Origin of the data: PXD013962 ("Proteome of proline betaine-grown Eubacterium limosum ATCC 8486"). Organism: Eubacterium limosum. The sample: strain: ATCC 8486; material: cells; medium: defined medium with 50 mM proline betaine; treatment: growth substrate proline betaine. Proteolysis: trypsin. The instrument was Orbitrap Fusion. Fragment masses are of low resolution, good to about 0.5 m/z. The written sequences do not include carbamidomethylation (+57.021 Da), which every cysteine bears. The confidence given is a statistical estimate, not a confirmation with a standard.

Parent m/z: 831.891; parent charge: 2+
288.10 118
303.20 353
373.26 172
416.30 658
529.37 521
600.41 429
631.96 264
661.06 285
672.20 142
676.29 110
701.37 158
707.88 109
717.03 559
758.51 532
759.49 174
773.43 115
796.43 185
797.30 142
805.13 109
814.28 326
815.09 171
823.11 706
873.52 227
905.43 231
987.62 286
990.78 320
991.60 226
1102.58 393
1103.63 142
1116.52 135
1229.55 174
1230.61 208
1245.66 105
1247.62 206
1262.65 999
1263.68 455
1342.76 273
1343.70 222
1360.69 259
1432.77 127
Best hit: TEGICDNDGTALIQR
Posterior probability: 0.99
Mods: only the fixed ones; Chemical formula: C66H111N21O27S; Calculated monoisotopic mass: 1661.7679 Da; Cleavages seen: 12 of 14; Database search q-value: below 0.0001; Protein match: Adenylate kinase (adk, A0AAC9QT25); Protein positions: 146-160; Protein's organism: Eubacterium limosum; Measured neutral mass: 1661.767 Da
Peaks accounted for: [(303.20, "y2"), (416.30, "y3"), (529.37, "y4"), (600.41, "y5"), (701.37, "y6"), (758.51, "y7"), (873.52, "y8"), (987.62, "y9"), (1102.58, "y10"), (1262.65, "y11"), (631.96, "y11 2+"), (1432.77, "y13"), (717.03, "y13 2+"), (288.10, "b3"), (676.29, "b6"), (905.43, "b8"), (1247.62, "b12"), (1360.69, "b13"), (1245.66, "y11-NH3"), (707.88, "y13-H2O 2+"), (1116.52, "b11-H2O"), (1229.55, "b12-H2O"), (1230.61, "b12-NH3"), (373.26, "a4"), (823.11, "precursor-H2O 2+"), (759.49, "y7 isotope"), (1103.63, "y10 isotope"), (1263.68, "y11 isotope")]